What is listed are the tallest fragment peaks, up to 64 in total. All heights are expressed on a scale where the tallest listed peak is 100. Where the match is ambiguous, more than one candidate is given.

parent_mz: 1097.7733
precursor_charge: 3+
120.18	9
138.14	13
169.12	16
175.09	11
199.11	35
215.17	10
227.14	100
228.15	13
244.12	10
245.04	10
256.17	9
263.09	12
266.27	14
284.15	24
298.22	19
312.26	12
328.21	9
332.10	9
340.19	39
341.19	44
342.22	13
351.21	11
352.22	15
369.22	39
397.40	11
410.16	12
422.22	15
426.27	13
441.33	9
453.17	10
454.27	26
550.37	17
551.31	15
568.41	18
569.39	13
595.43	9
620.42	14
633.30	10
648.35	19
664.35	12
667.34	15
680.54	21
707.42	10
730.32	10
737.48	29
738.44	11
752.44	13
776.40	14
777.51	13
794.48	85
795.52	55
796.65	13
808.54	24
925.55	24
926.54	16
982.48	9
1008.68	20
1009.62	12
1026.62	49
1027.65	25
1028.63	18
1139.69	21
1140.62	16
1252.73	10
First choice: no confident match
Observed mass: 3290.298 Da

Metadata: Origin (species): Mus musculus. MS instrument: Orbitrap Fusion Lumos. The fragment scans are low resolution (about ±0.5 m/z).